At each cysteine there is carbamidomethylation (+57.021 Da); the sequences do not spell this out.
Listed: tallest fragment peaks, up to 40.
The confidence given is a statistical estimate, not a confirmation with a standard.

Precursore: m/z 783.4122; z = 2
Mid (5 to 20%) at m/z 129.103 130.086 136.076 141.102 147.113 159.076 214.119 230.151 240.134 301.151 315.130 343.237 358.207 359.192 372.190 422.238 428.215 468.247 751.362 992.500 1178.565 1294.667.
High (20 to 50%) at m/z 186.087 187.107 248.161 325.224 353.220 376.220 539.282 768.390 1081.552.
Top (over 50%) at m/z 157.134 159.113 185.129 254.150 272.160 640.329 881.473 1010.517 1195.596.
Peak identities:
- y1-H2O, 129.103
- y1-NH3, 130.086
- imm. Y, 136.076
- y1, 147.113
- a2, 157.134
- internal AS, 159.076
- internal SV-CO, 159.113
- b2, 185.129
- internal NA, 186.087
- internal SV, 187.107
- internal VN, 214.119
- y2-H2O, 230.151
- y2, 248.161
- b3-H2O, 254.150
- b3, 272.160
- internal SVN, 301.151
- internal NAE, 315.130
- b4-H2O, 353.220
- y3-H2O, 358.207
- y3-NH3, 359.192
- internal ASVN, 372.190
- y3, 376.220
- internal NAEL, 428.215
- b5-NH3, 468.247
- y4, 539.282
- y5, 640.329
- y6-NH3, 751.362
- y6, 768.390
- y7, 881.473
- y8-H2O, 992.500
- y8, 1010.517
- y9, 1081.552
- y10-NH3, 1178.565
- y10, 1195.596
- y11, 1294.667
Best match: LASVNAELQTYQTK
Match probability: 0.99
PTMs: none
Chemical formula: C68H112N18O24
Mass error: +0.1 ppm
Intensity explained: 94%
Bonds covered: 12 of 13
Protein match: Charged multivesicular body protein (BJF96_g3130, A0A2J8EJ38)
Position in protein: 34-47
Taxon: Verticillium dahliae
Order not shown by the fragments: L1-A2

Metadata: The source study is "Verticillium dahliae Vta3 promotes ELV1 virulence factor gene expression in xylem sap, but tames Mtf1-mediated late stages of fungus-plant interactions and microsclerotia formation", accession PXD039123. The sample material stems from Verticillium dahliae JR2. Recorded for this sample: strain: JR2; material: mycelium; medium: potato dextrose medium; time: 5 days growth; extract: GFP-Trap pull-down eluate. Proteins were cut into peptides with trypsin. Source instrument: Q Exactive HF. The software merged each recognised isotope cluster into one peak at charge 1.